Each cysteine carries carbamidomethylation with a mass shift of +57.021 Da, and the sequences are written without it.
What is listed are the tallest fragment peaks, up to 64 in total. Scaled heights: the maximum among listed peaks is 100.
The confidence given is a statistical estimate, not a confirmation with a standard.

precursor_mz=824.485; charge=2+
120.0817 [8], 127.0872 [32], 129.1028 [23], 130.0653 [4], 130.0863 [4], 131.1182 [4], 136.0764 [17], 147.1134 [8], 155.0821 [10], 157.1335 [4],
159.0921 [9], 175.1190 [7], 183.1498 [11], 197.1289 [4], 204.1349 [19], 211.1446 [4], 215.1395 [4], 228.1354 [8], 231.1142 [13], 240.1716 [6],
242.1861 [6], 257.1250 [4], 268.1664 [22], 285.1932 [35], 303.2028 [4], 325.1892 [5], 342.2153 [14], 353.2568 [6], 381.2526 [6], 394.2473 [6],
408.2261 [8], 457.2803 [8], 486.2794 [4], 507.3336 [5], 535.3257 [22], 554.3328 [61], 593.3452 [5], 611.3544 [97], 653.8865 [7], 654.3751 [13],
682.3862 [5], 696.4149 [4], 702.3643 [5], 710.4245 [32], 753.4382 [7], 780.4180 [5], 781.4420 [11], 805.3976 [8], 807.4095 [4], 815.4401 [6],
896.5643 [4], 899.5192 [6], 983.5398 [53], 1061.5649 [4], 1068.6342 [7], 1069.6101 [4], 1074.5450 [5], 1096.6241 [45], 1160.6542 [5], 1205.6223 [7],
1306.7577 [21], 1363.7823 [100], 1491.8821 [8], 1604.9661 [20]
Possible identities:
1) IK(carb)GPILCLVGPPGVGK: 85%
Modifications: carbamylation on K2 | Molecular formula: C75H130N20O19S | Calculated monoisotopic mass: 1646.9542 Da | Intensity explained: 72% | Bond coverage: 11 of 15 | Stretches of unproven order: I1-K2, P4-I5, C7-L8, P12-G13
Annotated peaks:
1363.78  y14
611.35  y7
554.33  y6
983.54  y10
1096.62  y11
285.19  b2
127.09  internal GP-CO
710.42  y8
129.10  y1-H2O
535.33  b5-NH3
268.17  b2-NH3
1306.76  y13
204.13  y2
342.22  b3
183.15  internal PI-CO
155.08  internal GP
408.23  internal PPGVG
457.28  y5
147.11  y1
653.89  y13++
381.25  internal GPIL
325.19  b3-NH3
696.41  internal PILCLV
486.28  internal LCLV
211.14  internal PI
130.09  y1-NH3
303.20  y3

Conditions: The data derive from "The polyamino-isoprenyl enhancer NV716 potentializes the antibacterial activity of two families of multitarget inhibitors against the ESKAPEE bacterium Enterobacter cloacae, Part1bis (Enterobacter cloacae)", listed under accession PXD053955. Taxon: Enterobacter cloacae. Experimental condition: strain: ATCC 23355; material: cell lysate; extract: streptavidin enrichment of click-labelled proteins. Protein cleavage by trypsin. Data acquired on Q Exactive Plus. The peak lists were processed by MaxQuant, which moves fragments of known charge to their 1+ m/z.